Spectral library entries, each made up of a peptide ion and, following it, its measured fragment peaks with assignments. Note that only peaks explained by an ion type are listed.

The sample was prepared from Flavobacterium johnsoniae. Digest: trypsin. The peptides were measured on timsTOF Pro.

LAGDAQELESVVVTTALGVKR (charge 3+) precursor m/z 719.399
244.092 15 internal AGD
572.388 19 y5
643.428 11 y6
685.318 29 b7
736.458 11 y14 2+
744.472 17 y7
791.970 13 y15-H2O 2+
800.966 17 y15 2+
845.522 35 y8
900.525 16 y17 2+
944.584 20 y9
1043.656 46 y10
1311.665 34 b13
1728.984 32 y16
1972.076 71 y19
2043.107 74 y20
2156.197 100 prec
How sure: 99%